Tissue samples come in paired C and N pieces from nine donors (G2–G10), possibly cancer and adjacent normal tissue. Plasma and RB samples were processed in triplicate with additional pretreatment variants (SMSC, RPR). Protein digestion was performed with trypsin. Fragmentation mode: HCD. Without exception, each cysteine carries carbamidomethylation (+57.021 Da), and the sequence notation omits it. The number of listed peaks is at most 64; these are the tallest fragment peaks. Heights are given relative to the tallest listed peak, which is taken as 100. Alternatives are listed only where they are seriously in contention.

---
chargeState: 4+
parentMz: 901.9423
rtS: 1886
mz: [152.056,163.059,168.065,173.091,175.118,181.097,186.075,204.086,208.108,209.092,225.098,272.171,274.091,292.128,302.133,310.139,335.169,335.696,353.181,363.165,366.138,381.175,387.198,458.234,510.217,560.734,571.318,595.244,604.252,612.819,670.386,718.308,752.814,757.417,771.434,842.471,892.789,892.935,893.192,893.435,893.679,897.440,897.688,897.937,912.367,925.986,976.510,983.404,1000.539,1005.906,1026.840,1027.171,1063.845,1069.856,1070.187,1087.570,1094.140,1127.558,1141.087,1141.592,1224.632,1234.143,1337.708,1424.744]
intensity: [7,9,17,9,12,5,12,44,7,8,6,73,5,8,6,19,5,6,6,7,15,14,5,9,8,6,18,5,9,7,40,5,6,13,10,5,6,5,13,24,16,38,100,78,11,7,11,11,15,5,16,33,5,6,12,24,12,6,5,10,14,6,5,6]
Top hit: QPTAEGSGSDAHSVESLTAQNLSLHSGTATPPLTSR, strong
Modifications: none; Chemical formula: C149H242N46O58; Theoretical neutral mass: 3603.7401 Da; Error: -0.0 ppm; Precursor neutral mass: 3603.740 Da
Marked peaks:
897.688: precursor-NH3++++
897.937: precursor-NH3++++ iso1
670.386: y6
897.440: precursor-H2O++++
1027.171: y31+++ iso1
1087.570: y11
310.139: b3-NH3
1026.840: y31+++
1000.539: y10
381.175: b4-NH3
1224.632: y12
1070.187: y32+++ iso1
175.118: y1
983.404: b11-H2O
912.367: b10-H2O
976.510: y19++
1141.592: y22++ iso1
771.434: y7
604.252: b13-H2O++
173.091: int TA
510.217: b5-NH3
209.092: b2-NH3
208.108: b2-H2O
925.986: y18++
612.819: y12++
225.098: int HS
1234.143: y24++
302.133: int TAE
1424.744: y14
335.696: y6++
1069.856: y32+++
560.734: b12-H2O++
842.471: y8
1141.087: y22++
718.308: b15-H2O++
1337.708: y13